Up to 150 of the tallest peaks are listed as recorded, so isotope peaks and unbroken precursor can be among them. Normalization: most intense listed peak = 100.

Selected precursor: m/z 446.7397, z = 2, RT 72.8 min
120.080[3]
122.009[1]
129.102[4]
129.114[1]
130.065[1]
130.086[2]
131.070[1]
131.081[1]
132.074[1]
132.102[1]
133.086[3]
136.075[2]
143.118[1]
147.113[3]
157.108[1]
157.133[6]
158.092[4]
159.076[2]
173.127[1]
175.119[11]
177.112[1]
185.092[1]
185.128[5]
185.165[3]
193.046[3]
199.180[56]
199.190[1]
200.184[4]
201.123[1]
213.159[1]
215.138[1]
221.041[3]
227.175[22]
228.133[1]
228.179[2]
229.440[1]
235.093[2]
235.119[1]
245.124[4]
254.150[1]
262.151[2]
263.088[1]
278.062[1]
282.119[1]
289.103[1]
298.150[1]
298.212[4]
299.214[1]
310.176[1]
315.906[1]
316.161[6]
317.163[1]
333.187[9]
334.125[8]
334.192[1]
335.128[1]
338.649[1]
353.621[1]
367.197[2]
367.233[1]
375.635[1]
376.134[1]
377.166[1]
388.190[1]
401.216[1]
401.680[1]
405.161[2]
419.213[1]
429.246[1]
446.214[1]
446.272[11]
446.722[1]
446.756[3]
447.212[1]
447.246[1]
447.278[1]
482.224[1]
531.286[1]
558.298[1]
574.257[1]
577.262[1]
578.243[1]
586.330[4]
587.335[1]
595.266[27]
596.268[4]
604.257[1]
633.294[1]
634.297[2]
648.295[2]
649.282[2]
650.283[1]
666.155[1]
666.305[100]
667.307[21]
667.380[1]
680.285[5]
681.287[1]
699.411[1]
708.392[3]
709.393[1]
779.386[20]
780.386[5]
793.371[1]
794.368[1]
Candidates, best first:
1. LLAC(mmts)IASR: 0.99
Modifications: methylthio (MMTS) blocking on C4 | Share of listed intensity explained: 80% | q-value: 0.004 | Protein: 40S ribosomal protein S8 (AXG93_4343s1180, A0A176VVF4) | Residues: 176-183 | Taxon: Marchantia polymorpha | Order not fixed by the main ion series: C4-I5
Annotated peaks:
y6	666.305
a2	199.180
y5	595.266
b2	227.175
y6 isotope	667.307
y7	779.386
y1	175.119
y3	333.187
internal LAC(mmts)	334.125
internal LA-CO	157.133
y3-NH3	316.161
internal LA	185.128
y7 isotope	780.386
y5 isotope	596.268
a2 isotope	200.184
y2-NH3	245.124
y1-NH3	158.092
b3	298.212
internal AC(mmts)	221.041
internal AC(mmts)-CO	193.046
internal AC(mmts)IA	405.161
y2	262.151
b2 isotope	228.179
y6-H2O	648.295
internal C(mmts)I-CO	235.093
internal AS	159.076
y6-NH3	649.282
internal AS-CO	131.081
internal C(mmts)I	263.088
y5-NH3	578.243
y4-NH3	429.246
y1-H2O	157.108
internal LAC(mmts) isotope	335.128
y3-NH3 isotope	317.163
y6-NH3 isotope	650.283
internal LAC(mmts)I	447.212
y5-H2O	577.262
y3 isotope	334.192
b3 isotope	299.214
imm R	129.114

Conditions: The sample analysed here came from Marchantia polymorpha. The peptides result from digestion with trypsin. How were the spectra acquired? On Orbitrap Exploris 480, using HCD.